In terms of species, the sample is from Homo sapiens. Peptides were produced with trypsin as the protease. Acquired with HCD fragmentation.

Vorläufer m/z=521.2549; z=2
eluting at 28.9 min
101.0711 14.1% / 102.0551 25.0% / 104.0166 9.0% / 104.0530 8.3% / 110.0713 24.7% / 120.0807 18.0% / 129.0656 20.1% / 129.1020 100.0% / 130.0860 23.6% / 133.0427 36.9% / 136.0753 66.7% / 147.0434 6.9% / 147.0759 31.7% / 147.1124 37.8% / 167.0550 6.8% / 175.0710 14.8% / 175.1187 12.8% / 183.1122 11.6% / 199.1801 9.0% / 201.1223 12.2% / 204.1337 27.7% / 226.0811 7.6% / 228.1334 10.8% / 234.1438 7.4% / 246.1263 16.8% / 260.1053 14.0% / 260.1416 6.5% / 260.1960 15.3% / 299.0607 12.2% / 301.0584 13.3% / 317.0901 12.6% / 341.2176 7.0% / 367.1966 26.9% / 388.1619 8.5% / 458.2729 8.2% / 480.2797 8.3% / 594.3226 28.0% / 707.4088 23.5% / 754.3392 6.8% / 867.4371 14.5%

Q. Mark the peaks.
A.
y1	147.1124
y2	204.1337
y3	367.1966
y4	480.2797
y5	594.3226
y6	707.4088
y7	867.4371
b2	175.0710
y1-18	129.1020
y1-17	130.0860
b3-18	317.0901
a2	147.0759
internal IN	228.1334
internal INL	341.2176
internal C(cam)IN	388.1619
imm. C(cam)	133.0427
imm. Y	136.0753

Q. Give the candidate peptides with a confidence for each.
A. SSC(cam)INLYGK (secure, 99%)

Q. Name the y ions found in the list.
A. y1, y2, y3, y4, y5, y6 and y7.